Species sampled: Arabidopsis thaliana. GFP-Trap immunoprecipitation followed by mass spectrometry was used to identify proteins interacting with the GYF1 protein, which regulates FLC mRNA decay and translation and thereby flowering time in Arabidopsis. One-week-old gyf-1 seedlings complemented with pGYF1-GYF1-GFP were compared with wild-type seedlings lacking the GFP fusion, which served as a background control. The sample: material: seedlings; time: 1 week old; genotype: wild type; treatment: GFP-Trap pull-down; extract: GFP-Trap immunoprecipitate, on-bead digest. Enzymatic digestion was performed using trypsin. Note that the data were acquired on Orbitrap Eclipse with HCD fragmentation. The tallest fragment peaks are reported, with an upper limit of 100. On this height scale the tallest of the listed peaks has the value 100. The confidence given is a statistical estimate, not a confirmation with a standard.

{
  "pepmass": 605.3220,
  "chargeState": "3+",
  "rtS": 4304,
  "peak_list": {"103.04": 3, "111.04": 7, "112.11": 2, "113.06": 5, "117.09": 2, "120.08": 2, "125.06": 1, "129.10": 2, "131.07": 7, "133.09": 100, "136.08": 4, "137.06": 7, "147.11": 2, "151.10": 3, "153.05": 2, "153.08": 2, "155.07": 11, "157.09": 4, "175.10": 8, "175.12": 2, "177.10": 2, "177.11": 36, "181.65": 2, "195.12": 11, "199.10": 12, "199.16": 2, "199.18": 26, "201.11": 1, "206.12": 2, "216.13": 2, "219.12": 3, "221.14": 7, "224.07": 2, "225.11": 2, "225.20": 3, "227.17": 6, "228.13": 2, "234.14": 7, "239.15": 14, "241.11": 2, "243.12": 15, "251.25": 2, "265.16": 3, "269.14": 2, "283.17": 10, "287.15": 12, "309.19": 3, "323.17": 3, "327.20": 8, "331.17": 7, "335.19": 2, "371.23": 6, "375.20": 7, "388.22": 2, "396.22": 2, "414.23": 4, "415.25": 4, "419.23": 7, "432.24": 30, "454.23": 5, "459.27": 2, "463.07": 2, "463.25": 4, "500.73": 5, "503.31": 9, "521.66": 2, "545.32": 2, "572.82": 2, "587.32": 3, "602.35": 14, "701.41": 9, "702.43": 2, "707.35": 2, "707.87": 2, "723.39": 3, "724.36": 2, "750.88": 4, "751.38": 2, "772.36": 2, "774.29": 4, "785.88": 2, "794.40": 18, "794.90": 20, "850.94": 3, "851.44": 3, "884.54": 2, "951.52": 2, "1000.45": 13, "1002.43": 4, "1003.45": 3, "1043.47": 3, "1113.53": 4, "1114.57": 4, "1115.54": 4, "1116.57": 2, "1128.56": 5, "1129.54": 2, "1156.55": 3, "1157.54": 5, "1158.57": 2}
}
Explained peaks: y1 +K 147.11 | y2 +S 234.14 | y3 +T 335.19 | y4 +P 432.24 | y5 +I 545.32 | y6 +G 602.35 | y7 +V 701.41 | y9 +D(+21.98)I 951.52 | y10 +Y 1114.57 | y13++ +GEL 707.35 | y14++ +S 750.88 | y15++ +S 794.40 | y16++ +L 850.94 | b2 +LL 227.17 | b9 1000.45 | b10 +I 1113.53 | y1-H2O 129.10 | y2-H2O 216.13 | y4-H2O 414.23 | y15-NH3++ 785.88 | a2 199.18 | immonium Y 136.08 | y15++ iso1 794.90 | y16++ iso1 851.44
Interpretation: LLSSGELYDIVGIPTSK + a sodium ion in place of a proton (+21.982 Da) (site open) (0.90)